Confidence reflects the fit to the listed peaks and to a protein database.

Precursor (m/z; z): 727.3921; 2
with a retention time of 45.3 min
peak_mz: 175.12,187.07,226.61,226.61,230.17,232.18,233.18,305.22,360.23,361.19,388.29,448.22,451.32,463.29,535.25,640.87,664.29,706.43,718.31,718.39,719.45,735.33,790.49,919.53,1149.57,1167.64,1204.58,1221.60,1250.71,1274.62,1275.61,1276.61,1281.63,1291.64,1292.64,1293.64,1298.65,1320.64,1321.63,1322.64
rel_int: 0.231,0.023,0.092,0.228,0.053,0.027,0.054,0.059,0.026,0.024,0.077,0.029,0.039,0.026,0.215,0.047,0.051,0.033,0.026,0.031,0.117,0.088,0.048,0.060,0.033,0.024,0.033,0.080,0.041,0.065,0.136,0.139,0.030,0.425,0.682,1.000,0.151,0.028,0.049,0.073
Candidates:
#1 [Acetyl]-MLK[TMTpro]AESSGER	very strong, 99%
Modified residues: acetylation on the N-terminus and a TMTpro tag on K3 | Elemental formula: C54[13C]7H105N15[15N]2O21S | Precursor mass error: +8.9 ppm | Share of listed intensity explained: 22% | Cleavages seen: 8 of 9 | Taxon: Mus musculus | Observed mass: 1452.770 Da
What each peak is: 175.12 (y1), 305.22 (tag ion), 361.19 (y3), 448.22 (y4), 535.25 (y5), 640.87 (y9 2+), 664.29 (y6), 718.31 (y7-NH3), 718.39 (prec-H2O 2+), 719.45 (b3), 735.33 (y7), 790.49 (b4), 919.53 (b5), 1167.64 (y8)

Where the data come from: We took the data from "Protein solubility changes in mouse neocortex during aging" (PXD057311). Species of origin: Mus musculus. Recorded for this sample: run type: fraction series; material: neocortex; fraction: basic pH fraction 54. Protease: trypsin. MS2 spectra: HCD, acquired on Orbitrap Exploris 480.